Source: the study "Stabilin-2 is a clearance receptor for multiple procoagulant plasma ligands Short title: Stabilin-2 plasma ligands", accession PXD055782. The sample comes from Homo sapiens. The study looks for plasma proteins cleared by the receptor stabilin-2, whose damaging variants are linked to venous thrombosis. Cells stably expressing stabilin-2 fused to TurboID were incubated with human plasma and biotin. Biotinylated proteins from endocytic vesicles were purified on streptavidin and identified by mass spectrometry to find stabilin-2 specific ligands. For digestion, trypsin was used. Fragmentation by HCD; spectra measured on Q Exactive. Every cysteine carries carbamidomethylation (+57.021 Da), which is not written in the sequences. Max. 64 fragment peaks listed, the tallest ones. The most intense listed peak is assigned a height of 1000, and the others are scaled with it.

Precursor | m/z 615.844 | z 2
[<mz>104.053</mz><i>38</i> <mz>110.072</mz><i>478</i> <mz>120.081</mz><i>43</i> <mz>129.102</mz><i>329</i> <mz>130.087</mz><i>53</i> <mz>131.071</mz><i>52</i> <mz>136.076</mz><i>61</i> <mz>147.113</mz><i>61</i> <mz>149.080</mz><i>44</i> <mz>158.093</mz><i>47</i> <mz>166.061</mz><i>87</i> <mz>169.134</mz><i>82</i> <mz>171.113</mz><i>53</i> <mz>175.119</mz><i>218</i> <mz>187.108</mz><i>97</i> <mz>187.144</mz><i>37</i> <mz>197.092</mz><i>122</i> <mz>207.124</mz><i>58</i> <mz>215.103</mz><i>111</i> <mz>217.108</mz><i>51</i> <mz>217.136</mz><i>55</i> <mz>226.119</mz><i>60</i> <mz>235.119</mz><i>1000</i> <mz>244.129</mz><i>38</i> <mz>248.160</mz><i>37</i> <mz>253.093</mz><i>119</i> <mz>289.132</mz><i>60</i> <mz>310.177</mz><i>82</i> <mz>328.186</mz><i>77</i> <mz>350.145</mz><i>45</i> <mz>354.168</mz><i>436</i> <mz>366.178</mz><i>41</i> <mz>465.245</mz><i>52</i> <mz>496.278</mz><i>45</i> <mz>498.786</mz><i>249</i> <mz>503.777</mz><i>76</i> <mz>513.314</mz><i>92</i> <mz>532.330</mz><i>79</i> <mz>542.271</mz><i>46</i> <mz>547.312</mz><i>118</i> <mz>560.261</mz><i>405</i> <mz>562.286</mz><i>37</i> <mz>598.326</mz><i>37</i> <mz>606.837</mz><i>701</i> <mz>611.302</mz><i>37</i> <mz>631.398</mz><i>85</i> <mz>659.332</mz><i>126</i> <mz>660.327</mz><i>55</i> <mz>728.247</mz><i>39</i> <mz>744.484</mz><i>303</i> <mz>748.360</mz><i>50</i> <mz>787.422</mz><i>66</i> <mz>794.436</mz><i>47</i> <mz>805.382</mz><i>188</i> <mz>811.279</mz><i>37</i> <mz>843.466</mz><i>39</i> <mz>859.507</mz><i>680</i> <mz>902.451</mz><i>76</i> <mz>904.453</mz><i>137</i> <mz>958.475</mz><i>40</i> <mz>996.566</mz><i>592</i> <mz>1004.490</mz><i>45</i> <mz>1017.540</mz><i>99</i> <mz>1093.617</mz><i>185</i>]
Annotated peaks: 175.119 y1; 532.330 y4; 631.398 y5; 744.484 y6; 859.507 y7; 996.566 y8; 498.786 y8++; 1093.617 y9; 547.312 y9++; 235.119 b2; 158.093 y1-NH3; 289.132 y2-NH3; 217.108 b2-H2O; 354.168 b3-H2O; 794.436 b7-H2O; 207.124 a2; 606.837 precursor-H2O++; 253.093 HD internal; 328.186 DLV internal; 350.145 PHD internal; 366.178 HDL internal; 465.245 HDLV internal; 104.053 immonium M; 110.072 immonium H
First choice: HPHDLVILMR (confidence 0.99)
PTMs: none
Calculated mass: 1229.6703 Da
Backbone bonds with an ion: 7 of 9
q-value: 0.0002
Source protein: Tetratricopeptide repeat protein 17 (TTC17, Q96AE7)
Organism: Homo sapiens
Observed mass: 1229.673 Da
Order taken from the database: I7-M9